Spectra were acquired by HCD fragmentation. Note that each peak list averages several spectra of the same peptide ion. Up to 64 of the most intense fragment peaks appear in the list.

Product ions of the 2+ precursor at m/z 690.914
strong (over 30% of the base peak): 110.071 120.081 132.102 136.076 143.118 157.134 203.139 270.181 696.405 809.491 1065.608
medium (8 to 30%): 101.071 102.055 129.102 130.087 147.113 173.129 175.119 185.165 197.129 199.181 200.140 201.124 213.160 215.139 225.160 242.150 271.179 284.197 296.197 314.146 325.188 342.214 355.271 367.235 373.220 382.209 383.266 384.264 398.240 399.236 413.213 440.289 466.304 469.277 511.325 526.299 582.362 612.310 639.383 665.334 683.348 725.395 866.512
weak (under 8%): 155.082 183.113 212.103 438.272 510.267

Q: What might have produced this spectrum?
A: VAVLGAAGGIGQALAL (confidence 0.99)

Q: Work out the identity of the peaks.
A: 101.071 imm(Q); 132.102 y1; 143.118 a2; 185.165 internal-VL-CO; 203.139 y2; 213.160 internal-VL; 242.150 internal-LGA; 270.181 b3; 284.197 internal-AVL; 355.271 a4; 383.266 b4; 384.264 b4 M+1; 440.289 b5; 511.325 b6; 582.362 b7; 639.383 b8; 696.405 b9; 809.491 b10; 866.512 b11; 1065.608 b13

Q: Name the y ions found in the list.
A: y1 and y2.

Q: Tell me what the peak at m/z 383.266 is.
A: The peak at m/z 383.266 belongs to b4, i.e. the first 4 residues (VAVL), charge 1+.

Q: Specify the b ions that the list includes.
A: b3, b4, b5, b6, b7, b8, b9, b10, b11 and b13.

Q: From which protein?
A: Malate dehydrogenase (mdh, P61889), residues 3 to 18.